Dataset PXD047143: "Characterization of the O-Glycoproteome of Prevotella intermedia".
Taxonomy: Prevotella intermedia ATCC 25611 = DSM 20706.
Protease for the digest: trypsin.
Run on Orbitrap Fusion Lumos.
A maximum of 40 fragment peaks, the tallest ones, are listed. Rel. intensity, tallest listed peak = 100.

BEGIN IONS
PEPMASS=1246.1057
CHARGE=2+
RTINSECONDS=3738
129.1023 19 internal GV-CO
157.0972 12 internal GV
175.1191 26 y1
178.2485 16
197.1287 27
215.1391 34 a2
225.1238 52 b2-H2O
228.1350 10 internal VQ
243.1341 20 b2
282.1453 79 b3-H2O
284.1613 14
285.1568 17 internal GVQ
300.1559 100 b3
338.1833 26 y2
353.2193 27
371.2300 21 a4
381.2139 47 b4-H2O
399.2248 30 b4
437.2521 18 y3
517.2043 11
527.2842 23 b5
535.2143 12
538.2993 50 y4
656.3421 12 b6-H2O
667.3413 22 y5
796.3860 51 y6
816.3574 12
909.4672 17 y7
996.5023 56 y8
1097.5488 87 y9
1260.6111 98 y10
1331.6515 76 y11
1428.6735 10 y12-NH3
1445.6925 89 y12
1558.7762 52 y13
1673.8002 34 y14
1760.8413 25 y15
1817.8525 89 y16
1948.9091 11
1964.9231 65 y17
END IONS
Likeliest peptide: (ac)-SLGVQFGSDLNAYTSIEETVYR [highly likely]
PTMs: acetylation on the N-terminus
Monoisotopic mass: 2490.1914 Da
Cleavages seen: 20 of 21
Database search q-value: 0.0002
Precursor neutral mass: 2490.197 Da